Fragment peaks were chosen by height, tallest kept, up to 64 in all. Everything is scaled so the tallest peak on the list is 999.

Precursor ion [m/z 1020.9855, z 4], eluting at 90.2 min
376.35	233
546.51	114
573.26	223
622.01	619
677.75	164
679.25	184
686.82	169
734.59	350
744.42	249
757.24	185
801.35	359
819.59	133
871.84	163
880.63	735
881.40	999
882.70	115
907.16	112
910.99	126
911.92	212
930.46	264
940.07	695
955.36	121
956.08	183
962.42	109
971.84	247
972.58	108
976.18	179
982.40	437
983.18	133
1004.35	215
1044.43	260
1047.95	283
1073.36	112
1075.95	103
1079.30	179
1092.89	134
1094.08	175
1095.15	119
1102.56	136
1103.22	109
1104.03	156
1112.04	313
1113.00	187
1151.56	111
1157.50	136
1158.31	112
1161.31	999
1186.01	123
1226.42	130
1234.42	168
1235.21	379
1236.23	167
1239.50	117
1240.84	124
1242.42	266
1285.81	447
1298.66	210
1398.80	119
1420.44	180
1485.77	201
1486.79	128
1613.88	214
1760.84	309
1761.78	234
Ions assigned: y1 +K(tmt) at 376.35; y3 +GL at 546.51; y5 +PT at 744.42; y6 +G at 801.35; y7 +E at 930.46; y10 +PSQ at 1242.42; y10 2+ at 622.01; y11 2+ +D at 679.25; y13 2+ +S(ph)L at 819.59; y16 2+ +GPS at 940.07; y17 2+ +E at 1004.35; y18 2+ +S at 1047.95; y20 2+ +PE at 1161.31; y21 2+ +M(ox) at 1234.42; y22 2+ +Q at 1298.66; y24 2+ +SL at 1398.80; b3 +(tmt)-EVD at 573.26; b5 +PS at 757.24; b8 +TGE at 1044.43; b9 +L at 1157.50; b10 +Q at 1285.81; b12 +SL at 1485.77; b14 +QM(ox) at 1760.84; b24 2+ at 1420.44; y20-H3PO4 2+ or y19 2+ at 1112.04; b13 or y29-H3PO4 2+ at 1613.88; b9 M+1 at 1158.31; b12 M+1 at 1486.79; b14 M+1 at 1761.78
Likeliest peptide: (tmt)-EVDPSTGELQSLQM(ox)PESEGPSS(ph)LDPSQEGPTGLK(tmt) (possible) or (tmt)-EVDPSTGELQSLQM(ox)PESEGPS(ph)SLDPSQEGPTGLK(tmt) (possible) or (tmt)-EVDPSTGELQSLQM(ox)PES(ph)EGPSSLDPSQEGPTGLK(tmt) (unlikely)
Protein: Sequestosome-1 (SQSTM1, Q13501)
Location: 345-378
Neutral mass: 4079.913 Da

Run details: The sample was taken from Homo sapiens. Nuclear/cytosolic fractionation; LysC/trypsin digestion, TMT labelling and pooling, Fe-NTA phosphopeptide enrichment, high-pH reversed-phase fractionation (6 fractions); nanoLC on Accucore150 C18, Orbitrap Fusion Lumos, SPS-MS3 TMT. Conditions of this sample: strain: HEK293T; material: cells; extract: phosphopeptide enrichment (Fe-NTA); fraction: 5. Proteolytic enzyme: trypsin. Fragmentation: CID; instrument: Orbitrap Fusion Lumos. Expect fragment mass errors of up to 0.5 m/z.